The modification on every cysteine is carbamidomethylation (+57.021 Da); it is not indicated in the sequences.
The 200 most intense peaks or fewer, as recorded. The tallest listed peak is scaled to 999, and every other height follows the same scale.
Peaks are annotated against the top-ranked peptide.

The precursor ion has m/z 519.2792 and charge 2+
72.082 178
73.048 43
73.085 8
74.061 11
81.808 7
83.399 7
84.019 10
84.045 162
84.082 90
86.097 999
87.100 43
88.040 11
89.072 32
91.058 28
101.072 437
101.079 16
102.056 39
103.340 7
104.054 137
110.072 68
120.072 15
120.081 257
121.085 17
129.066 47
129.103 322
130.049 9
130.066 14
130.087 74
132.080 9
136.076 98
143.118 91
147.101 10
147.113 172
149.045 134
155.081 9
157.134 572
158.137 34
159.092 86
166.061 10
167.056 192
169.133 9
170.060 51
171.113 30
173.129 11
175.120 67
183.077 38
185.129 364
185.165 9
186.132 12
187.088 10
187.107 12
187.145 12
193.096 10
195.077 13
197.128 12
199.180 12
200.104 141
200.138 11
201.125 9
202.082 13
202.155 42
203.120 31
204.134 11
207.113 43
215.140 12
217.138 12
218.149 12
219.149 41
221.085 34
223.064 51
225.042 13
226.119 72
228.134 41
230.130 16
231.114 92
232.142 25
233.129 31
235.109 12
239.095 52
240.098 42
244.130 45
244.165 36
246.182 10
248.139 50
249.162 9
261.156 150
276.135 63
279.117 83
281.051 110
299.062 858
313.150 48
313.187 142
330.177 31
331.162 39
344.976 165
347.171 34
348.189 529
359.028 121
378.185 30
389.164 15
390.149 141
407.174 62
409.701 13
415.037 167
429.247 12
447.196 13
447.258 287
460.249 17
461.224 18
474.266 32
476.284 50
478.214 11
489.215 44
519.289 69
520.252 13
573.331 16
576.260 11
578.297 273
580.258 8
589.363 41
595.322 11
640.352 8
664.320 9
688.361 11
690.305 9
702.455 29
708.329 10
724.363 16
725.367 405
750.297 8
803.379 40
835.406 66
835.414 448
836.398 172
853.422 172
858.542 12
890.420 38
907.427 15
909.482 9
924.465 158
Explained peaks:
147.113 → y1
261.156 → y2
348.189 → y3
447.258 → y4
578.297 → y5
725.367 → y6
853.422 → y7
924.465 → y8
185.129 → b2
313.187 → b3
129.103 → y1-H2O
130.087 → y1-NH3
244.130 → y2-NH3
330.177 → y3-H2O
331.162 → y3-NH3
429.247 → y4-H2O
835.414 → y7-H2O
836.398 → y7-NH3
157.134 → a2
187.107 → internal VS
200.104 → internal AQ
202.082 → internal SN
203.120 → internal MV-CO
231.114 → internal MV
248.139 → internal QF-CO
276.135 → internal QF
279.117 → internal FM
347.171 → internal AQF
378.185 → internal FMV
407.174 → internal QFM
478.214 → internal AQFM
72.082 → V immonium
84.045 → Q-NH3 immonium
84.082 → K-NH3 immonium
86.097 → L/I immonium
101.072 → Q immonium
104.054 → M immonium
120.081 → F immonium
73.085 → V immonium 13C
87.100 → L/I immonium 13C
121.085 → F immonium 13C
158.137 → a2 13C
186.132 → b2 13C
Top candidate: LAQFMVSNK
Estimated probability: 0.90
Modifications: none
Elemental formula: C46H76N12O13S
Calculated mass: 1036.5376 Da
Matched intensity: 64%
Source protein: Pyruvate carboxylase (SMACR_05967, A0A8S8ZUM7)
Protein's organism: Sordaria macrospora
Peptide ends: one end was not made by the enzyme
Stretches of unproven order: none

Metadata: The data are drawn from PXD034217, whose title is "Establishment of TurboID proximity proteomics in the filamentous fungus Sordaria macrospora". Taxon: Sordaria macrospora. Sample conditions: material: mycelium; medium: Sordaria Westergaard's medium with 50 nM biotin and 40 mg/L arginine; time: 4 days growth; treatment: biotin boost 10 µM, 30 min; extract: biotin affinity purification (Strep-Tactin). Digestion: trypsin. Source instrument: Q Exactive HF. These are deconvoluted peaks, so an ion of higher charge, the precursor included, can appear at its 1+ m/z.